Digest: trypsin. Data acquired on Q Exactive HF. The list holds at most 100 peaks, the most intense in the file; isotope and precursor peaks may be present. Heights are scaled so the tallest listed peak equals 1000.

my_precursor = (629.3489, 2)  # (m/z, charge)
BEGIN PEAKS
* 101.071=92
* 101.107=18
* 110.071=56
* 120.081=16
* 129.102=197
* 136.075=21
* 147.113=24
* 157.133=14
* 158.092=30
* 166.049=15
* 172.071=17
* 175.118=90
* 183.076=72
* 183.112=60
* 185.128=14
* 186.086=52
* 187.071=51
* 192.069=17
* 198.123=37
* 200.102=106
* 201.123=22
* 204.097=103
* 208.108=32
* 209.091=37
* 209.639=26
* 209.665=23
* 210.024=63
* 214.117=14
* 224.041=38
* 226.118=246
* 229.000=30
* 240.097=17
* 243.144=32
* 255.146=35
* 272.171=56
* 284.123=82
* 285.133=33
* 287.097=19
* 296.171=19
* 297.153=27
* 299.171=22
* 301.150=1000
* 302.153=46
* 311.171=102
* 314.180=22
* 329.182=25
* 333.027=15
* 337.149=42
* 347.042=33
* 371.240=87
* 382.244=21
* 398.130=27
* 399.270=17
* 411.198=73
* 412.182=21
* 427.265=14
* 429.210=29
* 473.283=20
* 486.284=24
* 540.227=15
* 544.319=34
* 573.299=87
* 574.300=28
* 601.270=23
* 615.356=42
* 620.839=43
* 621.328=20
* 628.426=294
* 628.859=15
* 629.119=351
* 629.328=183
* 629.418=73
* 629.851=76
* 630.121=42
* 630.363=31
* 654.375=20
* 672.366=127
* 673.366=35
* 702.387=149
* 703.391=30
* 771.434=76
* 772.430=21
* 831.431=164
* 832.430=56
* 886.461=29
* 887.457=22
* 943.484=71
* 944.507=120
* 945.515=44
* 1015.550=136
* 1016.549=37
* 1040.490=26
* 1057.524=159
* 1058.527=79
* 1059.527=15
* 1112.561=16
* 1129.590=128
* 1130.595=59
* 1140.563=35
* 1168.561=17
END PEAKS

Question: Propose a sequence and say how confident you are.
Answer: KNALESAALNAR [very strong]

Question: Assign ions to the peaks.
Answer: 226.118: b2-NH3+, 831.431: y8+, 702.387: y7+, 1015.550: y10+, 1129.590: y11+, 944.507: y9+, 175.118: y1+, 1130.595: y11+ isotope, 832.430: y8+ isotope, 945.515: y9+ isotope, 620.839: precursor-NH3++, 615.356: y6+, 1016.549: y10+ isotope, 544.319: y5+, 243.144: b2+, 158.092: y1-NH3+, 703.391: y7+ isotope, 297.153: b3-NH3+, 299.171: int(NAL), 314.180: b3+, 473.283: y4+, 296.171: b3-H2O+, 101.107: a1+, 399.270: a4+, 1112.561: y11-NH3+, 427.265: b4+
Further peaks fit a co-eluting peptide: AQNGDVVSDVPR/2 at m/z 628.81, with 200.102: b2+, 272.171: y2+, 371.240: y3+, 573.299: y5+, 672.366: y6+, 771.434: y7+, 886.461: y8+, 943.484: y9+, 1057.524: y10+